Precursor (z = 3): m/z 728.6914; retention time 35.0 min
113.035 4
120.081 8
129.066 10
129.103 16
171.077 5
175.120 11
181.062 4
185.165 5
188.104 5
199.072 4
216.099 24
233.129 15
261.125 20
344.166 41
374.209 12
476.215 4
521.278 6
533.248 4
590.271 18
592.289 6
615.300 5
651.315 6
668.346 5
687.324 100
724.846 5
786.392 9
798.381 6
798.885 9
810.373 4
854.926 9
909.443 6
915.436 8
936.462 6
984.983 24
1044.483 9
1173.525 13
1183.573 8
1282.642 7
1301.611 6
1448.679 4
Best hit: TNPYIFFKEEEVPGGWDR, probability 0.99
Mods: none
Elemental formula: C102H142N24O30
Theoretical neutral mass: 2183.0324 Da
Mass error: +9.1 ppm
Intensity explained: 83%
Backbone bonds with an ion: 15 of 17
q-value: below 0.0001
Protein match: Sulfite reductase, dissimilatory-type subunit alpha (dsvA, P45574)
Protein positions: 409-426
Protein's organism: Nitratidesulfovibrio vulgaris
Observed mass: 2183.052 Da
Order not shown by the fragments: T1-N2, W16-D17
Peak identities: 687.324: y6; 344.166: y6(2+); 216.099: b2; 984.983: y16(2+); 261.125: int. PY; 590.271: y5; 233.129: int. PY-CO; 1173.525: y10; 374.209: int. PYI; 175.120: y1; 854.926: b15(2+); 798.885: y13(2+) isotope; 1044.483: y9; 786.392: y7; 915.436: y8; 120.081: F immonium; 1301.611: y11; 651.315: y11(2+); 936.462: y15(2+); 798.381: y13(2+); 521.278: int. PYIF; 188.104: a2; 668.346: int. PYIFF; 724.846: y12(2+); 533.248: y4; 1448.679: y12; 476.215: b4; 199.072: b2-NH3

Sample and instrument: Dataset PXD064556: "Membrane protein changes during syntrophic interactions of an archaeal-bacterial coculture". The study's record names Nitratidesulfovibrio vulgaris str. Hildenborough and Methanococcus maripaludis S2. Recorded for this sample: material: whole cells; medium: CCMA medium, anaerobic, 37 °C; time: stationary phase. Digestion of the proteins employed trypsin. Instrument = Orbitrap Exploris 480; fragmentation = HCD.